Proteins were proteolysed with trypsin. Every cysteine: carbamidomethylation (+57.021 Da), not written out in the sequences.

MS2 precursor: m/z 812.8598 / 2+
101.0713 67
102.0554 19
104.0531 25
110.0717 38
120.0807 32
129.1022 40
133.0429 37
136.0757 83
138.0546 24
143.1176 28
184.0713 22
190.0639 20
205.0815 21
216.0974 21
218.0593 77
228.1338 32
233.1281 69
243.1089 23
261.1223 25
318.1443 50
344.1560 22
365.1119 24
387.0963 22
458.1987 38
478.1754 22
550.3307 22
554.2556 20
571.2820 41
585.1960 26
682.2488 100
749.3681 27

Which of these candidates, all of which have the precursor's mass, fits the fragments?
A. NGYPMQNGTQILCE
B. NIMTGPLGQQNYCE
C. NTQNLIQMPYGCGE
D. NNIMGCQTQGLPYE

C

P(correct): 90%
Alternatives: NTQNLLQMPYGCGE (prob. 5%)
Peak assignments under the best match:
101.0713 → immonium Q
102.0554 → immonium E
104.0531 → immonium M
133.0429 → immonium C(cam)
136.0757 → immonium Y
205.0815 → y2
216.0974 → b2
318.1443 → int. PYG
344.1560 → b3
365.1119 → y3
458.1987 → b4
478.1754 → int. PYGC
554.2556 → b5-NH3
571.2820 → b5
585.1960 → y5
682.2488 → y6